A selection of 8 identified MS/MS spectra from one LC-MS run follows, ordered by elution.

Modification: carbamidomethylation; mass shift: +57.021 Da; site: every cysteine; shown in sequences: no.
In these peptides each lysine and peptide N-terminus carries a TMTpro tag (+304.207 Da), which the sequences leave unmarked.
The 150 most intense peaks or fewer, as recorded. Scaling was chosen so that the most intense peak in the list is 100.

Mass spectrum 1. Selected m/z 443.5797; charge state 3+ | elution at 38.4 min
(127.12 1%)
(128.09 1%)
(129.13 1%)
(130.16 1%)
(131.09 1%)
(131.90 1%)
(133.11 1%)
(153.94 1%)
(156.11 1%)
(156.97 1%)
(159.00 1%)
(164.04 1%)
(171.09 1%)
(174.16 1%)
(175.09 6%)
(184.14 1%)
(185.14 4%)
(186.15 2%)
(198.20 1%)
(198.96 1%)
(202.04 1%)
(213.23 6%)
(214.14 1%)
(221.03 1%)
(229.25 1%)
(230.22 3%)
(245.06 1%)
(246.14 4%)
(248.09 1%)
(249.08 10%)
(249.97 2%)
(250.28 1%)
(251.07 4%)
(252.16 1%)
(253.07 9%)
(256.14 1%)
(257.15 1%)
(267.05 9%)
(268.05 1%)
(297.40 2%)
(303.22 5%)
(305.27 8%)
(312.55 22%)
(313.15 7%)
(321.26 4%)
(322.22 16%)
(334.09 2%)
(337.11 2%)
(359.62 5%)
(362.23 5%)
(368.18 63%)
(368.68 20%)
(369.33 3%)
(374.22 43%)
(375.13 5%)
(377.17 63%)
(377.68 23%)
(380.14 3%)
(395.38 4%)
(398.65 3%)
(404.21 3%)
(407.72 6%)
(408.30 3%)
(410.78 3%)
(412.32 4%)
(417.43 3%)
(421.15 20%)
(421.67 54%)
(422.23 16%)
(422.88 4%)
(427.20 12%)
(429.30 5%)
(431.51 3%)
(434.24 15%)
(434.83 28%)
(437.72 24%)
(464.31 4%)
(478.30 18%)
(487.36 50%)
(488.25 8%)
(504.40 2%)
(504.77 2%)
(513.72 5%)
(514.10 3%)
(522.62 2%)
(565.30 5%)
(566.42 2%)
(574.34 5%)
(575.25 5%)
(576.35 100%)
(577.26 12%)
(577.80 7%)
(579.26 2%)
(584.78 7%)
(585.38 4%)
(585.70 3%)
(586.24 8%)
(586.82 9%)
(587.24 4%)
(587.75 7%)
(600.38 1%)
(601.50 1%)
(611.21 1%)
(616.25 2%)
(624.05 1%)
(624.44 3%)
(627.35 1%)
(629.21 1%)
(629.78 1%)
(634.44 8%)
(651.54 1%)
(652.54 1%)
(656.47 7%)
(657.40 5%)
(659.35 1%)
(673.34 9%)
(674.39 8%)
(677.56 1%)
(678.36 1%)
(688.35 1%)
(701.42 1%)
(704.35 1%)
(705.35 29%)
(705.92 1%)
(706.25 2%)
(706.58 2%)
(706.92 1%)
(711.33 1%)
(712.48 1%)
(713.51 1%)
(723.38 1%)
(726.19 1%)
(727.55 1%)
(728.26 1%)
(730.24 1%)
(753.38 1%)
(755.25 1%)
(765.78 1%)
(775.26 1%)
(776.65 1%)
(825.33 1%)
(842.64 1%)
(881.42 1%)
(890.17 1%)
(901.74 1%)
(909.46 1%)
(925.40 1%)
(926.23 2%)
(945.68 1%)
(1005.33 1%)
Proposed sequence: VGDEHLAQR (prob. 0.99)
Modifications: only the fixed ones
Precursor error: +0.3 ppm
Cleavages seen: 8 of 8
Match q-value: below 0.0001
Taxon: Streptomyces formicae
Order not fixed by the main ion series: none
Fragment assignments:
576.35,b3
368.18,y6-H2O 2+
377.17,y6 2+
421.67,b5 2+
487.36,y4
374.22,y3
705.35,b4
434.83,y7 2+
437.72,p-H2O 3+
312.55,y5 2+
478.30,b6 2+
577.26,b3 isotope
488.25,y4 isotope
577.80,b8 2+
175.09,y1
375.13,y3 isotope
303.22,y2
624.44,y5
404.21,b1

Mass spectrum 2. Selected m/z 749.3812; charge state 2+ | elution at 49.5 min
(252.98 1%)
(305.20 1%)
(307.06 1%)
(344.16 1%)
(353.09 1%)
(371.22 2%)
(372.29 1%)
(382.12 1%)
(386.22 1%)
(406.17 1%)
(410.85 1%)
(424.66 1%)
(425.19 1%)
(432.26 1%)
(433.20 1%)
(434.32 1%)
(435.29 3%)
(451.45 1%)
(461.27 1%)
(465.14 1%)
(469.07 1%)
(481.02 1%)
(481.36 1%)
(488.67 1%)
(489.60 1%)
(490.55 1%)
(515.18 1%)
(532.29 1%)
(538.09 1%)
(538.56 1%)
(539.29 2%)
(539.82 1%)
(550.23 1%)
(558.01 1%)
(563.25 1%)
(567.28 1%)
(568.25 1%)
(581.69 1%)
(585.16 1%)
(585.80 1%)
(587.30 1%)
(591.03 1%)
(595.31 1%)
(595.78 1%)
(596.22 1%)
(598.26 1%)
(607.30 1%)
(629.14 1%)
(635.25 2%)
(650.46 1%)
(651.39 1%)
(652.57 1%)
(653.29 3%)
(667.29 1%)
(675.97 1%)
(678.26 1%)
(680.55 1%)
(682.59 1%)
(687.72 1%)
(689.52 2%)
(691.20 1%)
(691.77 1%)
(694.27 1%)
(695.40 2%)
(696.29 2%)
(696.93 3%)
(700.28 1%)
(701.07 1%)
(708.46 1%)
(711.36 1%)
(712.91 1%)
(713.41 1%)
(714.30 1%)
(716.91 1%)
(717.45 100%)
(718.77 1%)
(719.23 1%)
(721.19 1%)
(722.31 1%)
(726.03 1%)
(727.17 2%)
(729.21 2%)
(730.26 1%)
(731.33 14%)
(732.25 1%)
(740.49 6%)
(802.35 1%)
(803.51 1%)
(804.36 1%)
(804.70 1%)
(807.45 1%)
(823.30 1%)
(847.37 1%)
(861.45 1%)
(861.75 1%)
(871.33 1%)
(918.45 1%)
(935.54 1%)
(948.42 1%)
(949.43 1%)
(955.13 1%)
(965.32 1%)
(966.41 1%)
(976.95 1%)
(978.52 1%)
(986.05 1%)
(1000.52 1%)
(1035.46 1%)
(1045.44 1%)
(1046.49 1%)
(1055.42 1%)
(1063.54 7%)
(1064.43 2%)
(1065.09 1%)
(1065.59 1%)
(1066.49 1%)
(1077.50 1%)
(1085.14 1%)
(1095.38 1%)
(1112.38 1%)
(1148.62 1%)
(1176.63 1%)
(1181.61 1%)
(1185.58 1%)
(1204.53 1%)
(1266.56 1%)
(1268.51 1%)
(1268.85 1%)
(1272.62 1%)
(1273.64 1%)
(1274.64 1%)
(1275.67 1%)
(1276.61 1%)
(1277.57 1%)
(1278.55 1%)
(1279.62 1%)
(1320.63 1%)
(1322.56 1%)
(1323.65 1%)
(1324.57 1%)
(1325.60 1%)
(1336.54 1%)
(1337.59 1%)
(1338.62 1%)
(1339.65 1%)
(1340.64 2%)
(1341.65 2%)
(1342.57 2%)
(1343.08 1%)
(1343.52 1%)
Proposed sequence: EEQLGSDIM[Oxidation]R (prob. 0.90)
Modifications: oxidation on M9
Precursor error: +0.9 ppm
Cleavages seen: 1 of 9
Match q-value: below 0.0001
Taxon: Streptomyces formicae
Order not fixed by the main ion series: E1-D7, I8-R10
Fragment assignments:
1063.54,b7
740.49,p-H2O 2+
435.29,y3
1064.43,b7 isotope

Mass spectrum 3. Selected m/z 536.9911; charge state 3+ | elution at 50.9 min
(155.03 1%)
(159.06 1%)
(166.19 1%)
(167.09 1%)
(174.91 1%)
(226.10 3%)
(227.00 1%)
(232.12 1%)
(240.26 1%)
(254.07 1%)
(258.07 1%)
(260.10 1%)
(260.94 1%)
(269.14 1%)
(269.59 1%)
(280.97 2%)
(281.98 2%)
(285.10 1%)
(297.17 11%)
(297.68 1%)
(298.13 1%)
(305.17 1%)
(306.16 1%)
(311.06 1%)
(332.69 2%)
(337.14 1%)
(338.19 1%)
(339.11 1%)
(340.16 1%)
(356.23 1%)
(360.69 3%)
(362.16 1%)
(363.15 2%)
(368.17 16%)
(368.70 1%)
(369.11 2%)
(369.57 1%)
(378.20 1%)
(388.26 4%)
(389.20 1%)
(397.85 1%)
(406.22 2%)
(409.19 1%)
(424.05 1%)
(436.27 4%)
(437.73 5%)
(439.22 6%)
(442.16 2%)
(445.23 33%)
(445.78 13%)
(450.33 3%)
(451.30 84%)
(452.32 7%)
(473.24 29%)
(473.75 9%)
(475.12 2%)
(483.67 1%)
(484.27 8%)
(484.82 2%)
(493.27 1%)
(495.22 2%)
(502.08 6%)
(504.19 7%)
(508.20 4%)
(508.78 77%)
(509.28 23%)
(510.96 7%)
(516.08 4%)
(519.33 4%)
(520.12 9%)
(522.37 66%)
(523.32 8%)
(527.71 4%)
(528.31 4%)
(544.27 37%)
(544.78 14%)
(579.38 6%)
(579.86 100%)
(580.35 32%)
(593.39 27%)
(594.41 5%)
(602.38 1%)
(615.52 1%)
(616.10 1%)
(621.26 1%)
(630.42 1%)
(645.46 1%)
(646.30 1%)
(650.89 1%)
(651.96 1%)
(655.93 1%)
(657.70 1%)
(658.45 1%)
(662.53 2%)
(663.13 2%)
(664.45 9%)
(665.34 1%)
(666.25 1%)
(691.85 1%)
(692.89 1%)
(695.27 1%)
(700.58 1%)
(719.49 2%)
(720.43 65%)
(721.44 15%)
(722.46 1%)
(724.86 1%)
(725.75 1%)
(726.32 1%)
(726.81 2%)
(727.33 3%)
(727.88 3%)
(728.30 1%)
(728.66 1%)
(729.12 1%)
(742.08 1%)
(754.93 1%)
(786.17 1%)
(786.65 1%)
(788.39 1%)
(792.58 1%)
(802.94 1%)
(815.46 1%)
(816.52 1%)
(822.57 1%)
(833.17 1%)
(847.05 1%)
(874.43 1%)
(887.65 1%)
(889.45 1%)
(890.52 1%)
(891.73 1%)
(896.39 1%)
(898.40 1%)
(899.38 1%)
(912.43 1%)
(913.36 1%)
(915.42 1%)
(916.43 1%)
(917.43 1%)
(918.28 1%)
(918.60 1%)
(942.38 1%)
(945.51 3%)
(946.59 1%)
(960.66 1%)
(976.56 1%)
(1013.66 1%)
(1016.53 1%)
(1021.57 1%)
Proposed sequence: STAGVPGAAAAK (prob. 0.98)
Modifications: only the fixed ones
Precursor error: +1.4 ppm
Cleavages seen: 6 of 11
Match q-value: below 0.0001
Taxon: Streptomyces formicae
Order not fixed by the main ion series: S1-V5, P6-G7
Fragment assignments:
579.86,b11 2+
451.30,y1
508.78,b9 2+
522.37,y2
720.43,b5
544.27,b10 2+
445.23,y7 2+
473.24,b8 2+
593.39,y3
368.17,y5 2+
721.44,b5 isotope
297.17,y3 2+
664.45,y4
452.32,y1 isotope
437.73,b7 2+
594.41,y3 isotope
945.51,b8
946.59,b8 isotope
665.34,y4 isotope

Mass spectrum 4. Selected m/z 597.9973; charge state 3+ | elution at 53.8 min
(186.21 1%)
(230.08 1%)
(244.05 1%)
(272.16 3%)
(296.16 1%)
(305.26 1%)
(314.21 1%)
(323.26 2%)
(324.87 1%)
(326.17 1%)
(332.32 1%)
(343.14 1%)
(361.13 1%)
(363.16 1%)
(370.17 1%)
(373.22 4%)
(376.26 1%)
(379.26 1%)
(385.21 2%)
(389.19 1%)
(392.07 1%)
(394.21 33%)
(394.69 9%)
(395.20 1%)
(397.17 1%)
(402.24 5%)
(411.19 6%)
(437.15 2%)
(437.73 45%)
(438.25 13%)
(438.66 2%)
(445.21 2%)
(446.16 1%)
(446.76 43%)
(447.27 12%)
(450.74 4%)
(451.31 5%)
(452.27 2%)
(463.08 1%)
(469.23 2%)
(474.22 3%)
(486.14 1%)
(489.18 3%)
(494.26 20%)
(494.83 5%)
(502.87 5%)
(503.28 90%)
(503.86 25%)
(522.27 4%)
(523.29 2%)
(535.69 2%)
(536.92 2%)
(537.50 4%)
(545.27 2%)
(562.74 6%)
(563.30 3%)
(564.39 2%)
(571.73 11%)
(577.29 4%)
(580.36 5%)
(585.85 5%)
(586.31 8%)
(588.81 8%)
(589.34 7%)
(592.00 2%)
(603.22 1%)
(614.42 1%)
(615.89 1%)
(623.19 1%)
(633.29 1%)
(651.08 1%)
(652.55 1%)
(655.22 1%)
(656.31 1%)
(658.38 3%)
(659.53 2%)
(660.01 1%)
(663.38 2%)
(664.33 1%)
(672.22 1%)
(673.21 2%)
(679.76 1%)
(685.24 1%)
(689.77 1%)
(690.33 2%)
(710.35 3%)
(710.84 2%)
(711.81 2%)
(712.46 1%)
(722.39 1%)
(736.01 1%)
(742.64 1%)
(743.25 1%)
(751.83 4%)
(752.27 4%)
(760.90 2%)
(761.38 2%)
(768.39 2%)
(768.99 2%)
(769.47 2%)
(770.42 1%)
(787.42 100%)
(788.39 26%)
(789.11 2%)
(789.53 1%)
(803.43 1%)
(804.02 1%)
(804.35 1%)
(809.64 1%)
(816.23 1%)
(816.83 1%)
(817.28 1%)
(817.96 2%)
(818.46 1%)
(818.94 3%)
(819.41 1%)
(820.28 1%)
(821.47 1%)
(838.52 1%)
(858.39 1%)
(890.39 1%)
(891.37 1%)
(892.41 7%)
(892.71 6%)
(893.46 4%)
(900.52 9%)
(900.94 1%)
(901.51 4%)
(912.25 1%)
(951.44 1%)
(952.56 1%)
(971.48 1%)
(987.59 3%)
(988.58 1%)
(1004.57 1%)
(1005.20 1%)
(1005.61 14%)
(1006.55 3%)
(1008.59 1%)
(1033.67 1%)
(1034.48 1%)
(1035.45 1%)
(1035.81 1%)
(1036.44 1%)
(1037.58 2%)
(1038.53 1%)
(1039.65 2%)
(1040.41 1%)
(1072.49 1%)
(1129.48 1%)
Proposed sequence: GTTVGTAIPSETTPR (prob. 0.99)
Modifications: only the fixed ones
Precursor error: +0.1 ppm
Cleavages seen: 6 of 14
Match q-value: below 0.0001
Taxon: Streptomyces formicae
Order not fixed by the main ion series: G1-A7, S10-E11, P14-R15
Fragment assignments:
787.42,y7
503.28,b8 2+
437.73,b7-H2O 2+
446.76,b7 2+
394.21,y7 2+
788.39,y7 isotope
494.26,b8-H2O 2+
1005.61,b8
900.52,y8
450.74,y8 2+
373.22,y3
987.59,b8-H2O
1006.55,b8 isotope
272.16,y2
474.22,y4
690.33,y6
760.90,b13 2+
988.58,b8-H2O isotope

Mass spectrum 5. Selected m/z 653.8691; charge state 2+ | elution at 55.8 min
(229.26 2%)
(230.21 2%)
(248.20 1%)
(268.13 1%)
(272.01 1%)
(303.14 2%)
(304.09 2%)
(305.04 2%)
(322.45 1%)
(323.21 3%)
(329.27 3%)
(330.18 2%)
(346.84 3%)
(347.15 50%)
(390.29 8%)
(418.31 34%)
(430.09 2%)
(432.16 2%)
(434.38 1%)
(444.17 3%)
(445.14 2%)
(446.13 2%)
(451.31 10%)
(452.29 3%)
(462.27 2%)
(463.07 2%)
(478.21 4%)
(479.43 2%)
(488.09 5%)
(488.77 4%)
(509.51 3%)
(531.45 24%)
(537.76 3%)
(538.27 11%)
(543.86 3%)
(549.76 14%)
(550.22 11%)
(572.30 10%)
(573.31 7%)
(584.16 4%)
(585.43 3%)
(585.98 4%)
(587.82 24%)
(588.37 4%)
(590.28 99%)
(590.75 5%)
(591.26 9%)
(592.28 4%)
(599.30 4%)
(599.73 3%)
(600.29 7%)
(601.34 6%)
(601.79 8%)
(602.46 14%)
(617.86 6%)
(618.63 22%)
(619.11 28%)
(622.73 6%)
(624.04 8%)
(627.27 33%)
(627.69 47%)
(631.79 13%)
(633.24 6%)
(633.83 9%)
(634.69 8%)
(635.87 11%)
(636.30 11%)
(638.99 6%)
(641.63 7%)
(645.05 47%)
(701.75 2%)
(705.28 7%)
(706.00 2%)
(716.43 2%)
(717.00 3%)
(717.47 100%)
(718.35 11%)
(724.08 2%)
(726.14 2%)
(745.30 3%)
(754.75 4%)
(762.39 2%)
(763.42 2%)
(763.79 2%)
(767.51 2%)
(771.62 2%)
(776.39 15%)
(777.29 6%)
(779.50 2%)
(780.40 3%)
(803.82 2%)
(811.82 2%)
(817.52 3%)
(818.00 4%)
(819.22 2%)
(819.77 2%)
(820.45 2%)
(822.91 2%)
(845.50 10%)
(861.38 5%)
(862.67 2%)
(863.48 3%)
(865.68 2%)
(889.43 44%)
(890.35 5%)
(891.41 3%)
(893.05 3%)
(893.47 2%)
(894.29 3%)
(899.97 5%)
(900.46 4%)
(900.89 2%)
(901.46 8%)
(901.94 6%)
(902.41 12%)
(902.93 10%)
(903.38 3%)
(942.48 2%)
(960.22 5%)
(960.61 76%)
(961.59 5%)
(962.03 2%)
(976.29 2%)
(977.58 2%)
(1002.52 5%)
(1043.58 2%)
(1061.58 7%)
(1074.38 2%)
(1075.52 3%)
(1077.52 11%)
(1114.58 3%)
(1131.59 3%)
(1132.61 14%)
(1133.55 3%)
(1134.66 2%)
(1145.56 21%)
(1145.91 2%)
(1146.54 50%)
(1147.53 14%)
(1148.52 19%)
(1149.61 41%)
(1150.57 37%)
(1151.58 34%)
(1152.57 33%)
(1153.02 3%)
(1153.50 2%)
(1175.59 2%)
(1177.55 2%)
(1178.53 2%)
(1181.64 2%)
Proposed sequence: LLADQDTAR (prob. 0.99)
Modifications: only the fixed ones
Precursor error: +1.8 ppm
Cleavages seen: 8 of 8
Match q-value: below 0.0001
Taxon: Streptomyces formicae
Order not fixed by the main ion series: none
Fragment assignments:
717.47,b4
590.28,y5
960.61,b6
347.15,y3
645.05,p-H2O 2+
889.43,y8
418.31,b1
531.45,b2
776.39,y7
1132.61,b8
602.46,b3
718.35,b4 isotope
572.30,y5-H2O
845.50,b5
390.29,a1
705.28,y6
1061.58,b7
777.29,y7 isotope
890.35,y8 isotope
961.59,b6 isotope
1133.55,b8 isotope
1114.58,b8-H2O
942.48,b6-H2O
462.27,y4

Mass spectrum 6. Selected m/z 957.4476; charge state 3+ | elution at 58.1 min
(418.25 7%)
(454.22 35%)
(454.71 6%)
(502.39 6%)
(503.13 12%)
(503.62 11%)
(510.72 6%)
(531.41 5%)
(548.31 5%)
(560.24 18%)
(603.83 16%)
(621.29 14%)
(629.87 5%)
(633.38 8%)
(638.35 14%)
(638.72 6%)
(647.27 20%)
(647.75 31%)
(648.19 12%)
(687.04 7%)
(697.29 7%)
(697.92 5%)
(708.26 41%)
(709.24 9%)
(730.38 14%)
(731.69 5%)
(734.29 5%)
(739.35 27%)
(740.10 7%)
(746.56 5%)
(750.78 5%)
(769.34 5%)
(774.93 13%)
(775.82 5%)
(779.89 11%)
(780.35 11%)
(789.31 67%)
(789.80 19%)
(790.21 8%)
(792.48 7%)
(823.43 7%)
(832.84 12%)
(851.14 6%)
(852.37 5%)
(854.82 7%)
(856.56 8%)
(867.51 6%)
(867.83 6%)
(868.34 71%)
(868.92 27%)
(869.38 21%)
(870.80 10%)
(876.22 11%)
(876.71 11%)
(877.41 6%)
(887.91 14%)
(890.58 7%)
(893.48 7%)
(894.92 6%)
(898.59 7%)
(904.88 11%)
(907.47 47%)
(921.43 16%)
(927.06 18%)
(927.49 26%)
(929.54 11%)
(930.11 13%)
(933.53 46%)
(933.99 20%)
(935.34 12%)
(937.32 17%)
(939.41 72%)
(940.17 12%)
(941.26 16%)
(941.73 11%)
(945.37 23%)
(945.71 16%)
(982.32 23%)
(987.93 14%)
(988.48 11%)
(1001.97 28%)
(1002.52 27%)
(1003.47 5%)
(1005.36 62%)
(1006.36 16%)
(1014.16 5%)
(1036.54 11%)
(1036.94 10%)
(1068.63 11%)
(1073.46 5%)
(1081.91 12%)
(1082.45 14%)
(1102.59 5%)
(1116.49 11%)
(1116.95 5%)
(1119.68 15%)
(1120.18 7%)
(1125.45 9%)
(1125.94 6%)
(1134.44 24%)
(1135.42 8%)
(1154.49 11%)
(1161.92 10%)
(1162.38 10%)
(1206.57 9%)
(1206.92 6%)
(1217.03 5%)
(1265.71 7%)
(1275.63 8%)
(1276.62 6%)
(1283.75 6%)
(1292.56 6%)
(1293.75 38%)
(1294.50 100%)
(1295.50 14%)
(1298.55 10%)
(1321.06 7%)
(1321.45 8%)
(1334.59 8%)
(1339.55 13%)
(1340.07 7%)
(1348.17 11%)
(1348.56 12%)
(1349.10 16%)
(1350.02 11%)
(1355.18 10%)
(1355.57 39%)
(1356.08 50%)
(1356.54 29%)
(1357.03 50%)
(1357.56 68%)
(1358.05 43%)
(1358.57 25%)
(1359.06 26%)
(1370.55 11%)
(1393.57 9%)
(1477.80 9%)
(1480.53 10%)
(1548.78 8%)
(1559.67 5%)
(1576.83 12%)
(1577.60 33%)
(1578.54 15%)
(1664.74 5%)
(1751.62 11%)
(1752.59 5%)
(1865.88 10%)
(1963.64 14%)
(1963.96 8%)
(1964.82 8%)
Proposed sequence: SRPFDLVSSPSVCEHCSGGCATR (prob. 0.99)
Modifications: only the fixed ones
Precursor error: -0.7 ppm
Cleavages seen: 17 of 22
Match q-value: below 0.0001
Taxon: Streptomyces formicae
Order not fixed by the main ion series: S1-R2, P3-F4, L6-V7, G19-A21
Fragment assignments:
1294.50,y11
868.34,y8
789.31,y14 2+
1005.36,y9
907.47,b5
933.53,b14 2+
708.26,y7
1293.75,b9
454.22,b5 2+
1577.60,y14
647.75,y11 2+
1001.97,b15 2+
868.92,b13 2+
739.35,b11 2+
1134.44,y10
982.32,y18 2+
560.24,b7 2+
1349.10,b22 2+
603.83,b8 2+
1006.36,y9 isotope
1119.68,b7
1578.54,y14 isotope
621.29,y6
1295.50,y11 isotope
730.38,b11-H2O 2+
1339.55,b22-H2O 2+
1576.83,b12
832.84,y15 2+
1081.91,b16 2+
1154.49,b18 2+
1116.49,b17-H2O 2+ or y10-H2O
779.89,b12-H2O 2+
876.22,y16 2+
1751.62,y16
1161.92,y21 2+
1298.55,b21 2+
1480.53,y13
1865.88,b14
1477.80,b11
1393.57,y12
1206.57,b8
1125.45,b17 2+
709.24,y7 isotope
1964.82,y18 isotope
1135.42,y10 isotope
1963.96,y18
1265.71,a9
792.48,b4
697.29,y12 2+
1664.74,y15
548.31,b2
1102.59,b7-NH3
1752.59,y16 isotope

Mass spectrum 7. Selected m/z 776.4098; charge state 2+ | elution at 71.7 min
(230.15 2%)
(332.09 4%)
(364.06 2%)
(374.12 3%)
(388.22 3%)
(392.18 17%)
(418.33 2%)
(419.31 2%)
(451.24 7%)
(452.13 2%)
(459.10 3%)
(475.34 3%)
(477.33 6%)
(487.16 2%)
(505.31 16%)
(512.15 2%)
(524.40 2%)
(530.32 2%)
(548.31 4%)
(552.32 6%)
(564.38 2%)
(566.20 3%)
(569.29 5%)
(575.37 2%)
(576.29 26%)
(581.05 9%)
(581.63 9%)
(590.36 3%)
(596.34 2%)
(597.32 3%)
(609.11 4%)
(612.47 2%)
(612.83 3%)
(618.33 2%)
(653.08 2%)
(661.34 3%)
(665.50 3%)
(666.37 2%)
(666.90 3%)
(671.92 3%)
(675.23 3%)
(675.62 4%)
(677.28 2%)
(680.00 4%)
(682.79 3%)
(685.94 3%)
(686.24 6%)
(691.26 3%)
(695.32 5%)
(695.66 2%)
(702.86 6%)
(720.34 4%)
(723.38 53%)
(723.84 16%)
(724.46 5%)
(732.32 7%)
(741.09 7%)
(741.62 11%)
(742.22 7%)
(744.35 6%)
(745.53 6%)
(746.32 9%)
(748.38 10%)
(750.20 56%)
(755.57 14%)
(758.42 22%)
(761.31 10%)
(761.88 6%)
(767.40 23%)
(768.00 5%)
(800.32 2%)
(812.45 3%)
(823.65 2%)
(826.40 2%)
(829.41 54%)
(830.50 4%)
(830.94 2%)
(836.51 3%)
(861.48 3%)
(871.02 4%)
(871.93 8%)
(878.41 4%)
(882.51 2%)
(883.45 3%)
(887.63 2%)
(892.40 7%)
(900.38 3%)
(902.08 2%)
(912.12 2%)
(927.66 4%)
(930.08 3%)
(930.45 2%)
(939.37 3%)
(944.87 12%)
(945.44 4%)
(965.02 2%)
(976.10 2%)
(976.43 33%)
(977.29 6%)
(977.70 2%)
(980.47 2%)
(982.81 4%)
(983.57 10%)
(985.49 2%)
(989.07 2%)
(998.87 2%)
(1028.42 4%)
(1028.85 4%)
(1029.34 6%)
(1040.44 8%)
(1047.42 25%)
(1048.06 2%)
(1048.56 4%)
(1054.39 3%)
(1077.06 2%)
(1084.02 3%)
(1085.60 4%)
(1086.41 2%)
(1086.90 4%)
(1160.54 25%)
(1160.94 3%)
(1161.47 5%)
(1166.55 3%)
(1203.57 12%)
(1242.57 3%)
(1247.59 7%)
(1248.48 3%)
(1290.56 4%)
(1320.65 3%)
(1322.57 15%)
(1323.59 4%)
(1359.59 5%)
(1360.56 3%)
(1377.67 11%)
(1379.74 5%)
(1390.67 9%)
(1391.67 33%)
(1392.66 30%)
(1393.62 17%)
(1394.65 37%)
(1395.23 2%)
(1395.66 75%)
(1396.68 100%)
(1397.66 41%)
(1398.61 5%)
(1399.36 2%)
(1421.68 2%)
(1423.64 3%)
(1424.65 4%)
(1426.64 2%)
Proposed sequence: SLAFPYGYSSR (prob. 0.99)
Modifications: only the fixed ones
Precursor error: -0.2 ppm
Cleavages seen: 10 of 10
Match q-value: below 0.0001
Taxon: Streptomyces formicae
Order not fixed by the main ion series: none
Fragment assignments:
829.41,y7
723.38,b4
976.43,y8
576.29,b3
1160.54,y10
1047.42,y9
767.40,p-H2O 2+
392.18,b1
505.31,b2
1203.57,b8
1377.67,b10
983.57,b6
581.05,y10 2+
1040.44,b7
732.32,y6
477.33,a2
977.29,y8 isotope
569.29,y5
548.31,a3
830.50,y7 isotope
1290.56,b9
332.09,y3-NH3
512.15,y4

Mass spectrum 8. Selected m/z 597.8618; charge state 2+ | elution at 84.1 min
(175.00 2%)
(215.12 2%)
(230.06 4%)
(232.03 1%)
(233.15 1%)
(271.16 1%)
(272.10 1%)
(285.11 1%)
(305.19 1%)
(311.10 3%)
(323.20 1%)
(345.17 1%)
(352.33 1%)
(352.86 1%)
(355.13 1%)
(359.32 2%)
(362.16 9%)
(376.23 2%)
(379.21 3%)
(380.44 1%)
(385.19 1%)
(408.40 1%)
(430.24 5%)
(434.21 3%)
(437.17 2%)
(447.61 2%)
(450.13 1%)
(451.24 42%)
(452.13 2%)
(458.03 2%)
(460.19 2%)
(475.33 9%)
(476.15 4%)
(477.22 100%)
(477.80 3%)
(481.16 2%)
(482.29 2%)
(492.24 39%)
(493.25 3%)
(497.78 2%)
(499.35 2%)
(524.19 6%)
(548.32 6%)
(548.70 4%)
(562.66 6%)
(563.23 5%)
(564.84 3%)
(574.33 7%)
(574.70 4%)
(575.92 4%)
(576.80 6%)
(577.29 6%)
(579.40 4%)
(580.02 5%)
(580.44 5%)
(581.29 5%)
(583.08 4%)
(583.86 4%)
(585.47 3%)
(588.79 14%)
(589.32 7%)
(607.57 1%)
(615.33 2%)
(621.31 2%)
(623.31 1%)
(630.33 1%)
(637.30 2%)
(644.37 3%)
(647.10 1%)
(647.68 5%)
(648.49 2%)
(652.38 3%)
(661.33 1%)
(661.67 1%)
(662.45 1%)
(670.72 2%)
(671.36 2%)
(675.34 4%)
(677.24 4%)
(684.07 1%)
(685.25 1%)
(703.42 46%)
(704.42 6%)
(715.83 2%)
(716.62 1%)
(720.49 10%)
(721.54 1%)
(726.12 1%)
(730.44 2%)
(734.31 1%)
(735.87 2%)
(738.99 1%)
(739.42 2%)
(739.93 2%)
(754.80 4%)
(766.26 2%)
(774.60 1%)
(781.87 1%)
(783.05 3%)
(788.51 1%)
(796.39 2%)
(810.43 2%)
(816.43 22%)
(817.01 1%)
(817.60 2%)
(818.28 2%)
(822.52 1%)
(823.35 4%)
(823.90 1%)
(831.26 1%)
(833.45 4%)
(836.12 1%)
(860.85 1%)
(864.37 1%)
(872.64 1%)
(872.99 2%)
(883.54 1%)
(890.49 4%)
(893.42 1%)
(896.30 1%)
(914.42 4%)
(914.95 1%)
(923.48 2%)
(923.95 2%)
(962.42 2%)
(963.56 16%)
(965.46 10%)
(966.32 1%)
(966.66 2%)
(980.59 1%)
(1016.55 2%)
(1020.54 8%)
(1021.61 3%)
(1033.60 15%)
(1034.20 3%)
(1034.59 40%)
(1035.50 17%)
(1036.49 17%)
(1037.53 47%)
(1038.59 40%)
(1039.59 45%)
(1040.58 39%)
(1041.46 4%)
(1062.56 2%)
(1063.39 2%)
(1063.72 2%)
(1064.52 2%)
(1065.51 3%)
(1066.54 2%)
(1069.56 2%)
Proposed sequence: GLVEIFGR (prob. 0.99)
Modifications: only the fixed ones
Precursor error: -0.2 ppm
Cleavages seen: 7 of 7
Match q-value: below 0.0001
Taxon: Streptomyces formicae
Order not fixed by the main ion series: none
Fragment assignments:
703.42,b4
492.24,y4
816.43,b5
963.56,b6
588.79,p-H2O 2+
720.49,y6
475.33,b2
362.16,b1
1020.54,b7
574.33,b3
704.42,b4 isotope
833.45,y7
493.25,y4 isotope
379.21,y3
1021.61,b7 isotope
215.12,y2-NH3
621.31,y5
175.00,y1
721.54,y6 isotope

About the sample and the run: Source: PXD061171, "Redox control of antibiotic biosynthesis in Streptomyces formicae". The sample comes from Streptomyces formicae. Conditions of this sample: material: whole-cell biomass; medium: SFM agar; time: 5 days growth. The protease used was trypsin. Precursors were fragmented using CID; instrument: Orbitrap Eclipse. The fragment scans are low resolution (about ±0.5 m/z).